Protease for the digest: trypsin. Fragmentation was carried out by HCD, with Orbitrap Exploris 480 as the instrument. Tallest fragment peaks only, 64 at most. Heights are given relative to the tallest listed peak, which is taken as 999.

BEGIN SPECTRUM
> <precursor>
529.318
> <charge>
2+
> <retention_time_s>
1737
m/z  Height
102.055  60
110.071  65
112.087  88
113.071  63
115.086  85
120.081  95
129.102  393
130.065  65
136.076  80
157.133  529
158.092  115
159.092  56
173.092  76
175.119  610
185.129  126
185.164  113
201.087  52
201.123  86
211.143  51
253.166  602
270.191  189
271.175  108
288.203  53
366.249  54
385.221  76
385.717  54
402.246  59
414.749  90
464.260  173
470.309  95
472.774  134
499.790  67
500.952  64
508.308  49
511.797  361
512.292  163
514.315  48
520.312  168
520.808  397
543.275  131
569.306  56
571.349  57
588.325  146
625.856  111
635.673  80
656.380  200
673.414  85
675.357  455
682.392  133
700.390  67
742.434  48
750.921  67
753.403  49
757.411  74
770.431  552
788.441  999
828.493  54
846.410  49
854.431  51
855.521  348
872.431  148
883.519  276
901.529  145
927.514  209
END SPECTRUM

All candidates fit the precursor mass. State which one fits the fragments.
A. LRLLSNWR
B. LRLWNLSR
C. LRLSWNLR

Answer: C

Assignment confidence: firm
Matched peaks: 112.087: immonium R-NH3; 158.092: y1-NH3; 159.092: immonium W; 175.119: y1; 201.123: internal-LS; 253.166: b2-NH3; 270.191: b2; 271.175: y2-NH3; 288.203: y2; 366.249: b3-NH3; 385.221: y3-NH3; 385.717: b6(2+); 402.246: y3; 464.260: y7-NH3(2+); 470.309: b4; 472.774: y7(2+); 520.312: prec-H2O(2+); 520.808: prec-NH3(2+); 588.325: y4; 675.357: y5; 742.434: a6; 753.403: b6-NH3; 770.431: b6; 788.441: y6; 855.521: a7; 883.519: b7; 927.514: y7-NH3